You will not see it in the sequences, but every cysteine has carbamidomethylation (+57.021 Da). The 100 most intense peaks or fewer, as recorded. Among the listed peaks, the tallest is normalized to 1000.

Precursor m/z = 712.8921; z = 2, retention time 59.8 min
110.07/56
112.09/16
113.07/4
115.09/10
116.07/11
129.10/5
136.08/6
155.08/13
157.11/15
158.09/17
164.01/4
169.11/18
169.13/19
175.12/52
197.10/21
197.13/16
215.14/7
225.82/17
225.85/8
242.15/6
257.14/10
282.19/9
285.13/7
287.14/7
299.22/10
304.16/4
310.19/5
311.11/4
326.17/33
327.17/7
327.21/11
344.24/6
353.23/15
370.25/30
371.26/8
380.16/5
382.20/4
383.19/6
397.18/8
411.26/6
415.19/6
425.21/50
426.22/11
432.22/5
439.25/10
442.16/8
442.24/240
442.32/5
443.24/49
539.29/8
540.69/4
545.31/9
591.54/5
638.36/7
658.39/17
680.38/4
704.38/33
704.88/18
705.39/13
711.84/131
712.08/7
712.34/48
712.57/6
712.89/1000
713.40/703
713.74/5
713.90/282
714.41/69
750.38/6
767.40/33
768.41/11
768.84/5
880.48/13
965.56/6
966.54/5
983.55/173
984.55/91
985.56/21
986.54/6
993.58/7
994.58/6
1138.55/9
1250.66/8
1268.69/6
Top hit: RGLDPVEILQER, probability 0.99
Modifications: none; Elemental formula: C61H105N19O20; Matched intensity: 84%; Bonds covered: 10 of 11; Organism: Homo sapiens; Measured neutral mass: 1423.770 Da; Order not shown by the fragments: G2-L3
Annotation: 175.12 [y1]; 304.16 [y2]; 432.22 [y3]; 545.31 [y4]; 658.39 [y5]; 983.55 [y8]; 1268.69 [y11]; 327.21 [b3]; 442.24 [b4]; 539.29 [b5]; 638.36 [b6]; 767.40 [b7]; 880.48 [b8]; 993.58 [b9]; 1250.66 [b11]; 157.11 [y1-H2O]; 158.09 [y1-NH3]; 287.14 [y2-NH3]; 415.19 [y3-NH3]; 197.10 [b2-NH3]; 310.19 [b3-NH3]; 425.21 [b4-NH3]; 750.38 [b7-NH3]; 299.22 [a3]; 704.38 [precursor-NH3++]; 712.89 [precursor++]; 169.13 [int PV-CO]; 197.13 [int PV]; 242.15 [int LQ]; 326.17 [int LDP]; 383.19 [int GLDP]; 439.25 [int PVEI]; 112.09 [imm(R-NH3)]; 327.17 [int LDP M+1]; 426.22 [b4-NH3 M+1]; 443.24 [b4 M+1]; 704.88 [precursor-NH3++ M+1]; 705.39 [precursor-NH3++ M+2]; 713.40 [precursor++ M+1]; 713.90 [precursor++ M+2]; 768.41 [b7 M+1]; 984.55 [y8 M+1]; 985.56 [y8 M+2]

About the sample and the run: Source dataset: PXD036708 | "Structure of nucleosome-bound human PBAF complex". Sample origin: Homo sapiens. Sample details: strain: Expi293F; material: purified recombinant PBAF complex bound to acetylated nucleosome; treatment: DSS cross-linking with ADP-BeF3. enzyme=trypsin. Instrument and fragmentation method: Q Exactive, HCD.